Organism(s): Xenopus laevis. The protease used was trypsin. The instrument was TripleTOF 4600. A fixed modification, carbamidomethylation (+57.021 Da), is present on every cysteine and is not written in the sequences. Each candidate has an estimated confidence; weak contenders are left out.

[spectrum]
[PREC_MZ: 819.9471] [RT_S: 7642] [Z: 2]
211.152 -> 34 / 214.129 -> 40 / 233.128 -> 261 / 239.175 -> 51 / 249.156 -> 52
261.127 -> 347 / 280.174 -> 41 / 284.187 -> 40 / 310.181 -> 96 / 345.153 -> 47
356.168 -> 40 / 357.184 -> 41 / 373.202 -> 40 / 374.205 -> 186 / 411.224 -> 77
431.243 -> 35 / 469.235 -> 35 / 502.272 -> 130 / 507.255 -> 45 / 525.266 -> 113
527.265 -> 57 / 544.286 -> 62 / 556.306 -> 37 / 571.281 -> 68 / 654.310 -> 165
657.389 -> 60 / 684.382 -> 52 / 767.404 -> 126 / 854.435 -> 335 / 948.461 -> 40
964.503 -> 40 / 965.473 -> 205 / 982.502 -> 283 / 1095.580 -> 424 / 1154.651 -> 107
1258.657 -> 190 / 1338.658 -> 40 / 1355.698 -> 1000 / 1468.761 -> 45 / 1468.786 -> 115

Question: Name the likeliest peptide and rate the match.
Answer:
1. VALPYLQSIENTYK | near certain

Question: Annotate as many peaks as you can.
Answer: 261.127 [PY internal]; 310.181 [y2]; 411.224 [y3]; 502.272 [PYLQ internal]; 507.255 [y4-H2O]; 525.266 [y4]; 654.310 [y5]; 657.389 [b6]; 767.404 [y6]; 854.435 [y7]; 965.473 [y8-NH3]; 982.502 [y8]; 1095.580 [y9]; 1258.657 [y10]; 1338.658 [y11-NH3]; 1355.698 [y11]; 1468.761 [y12]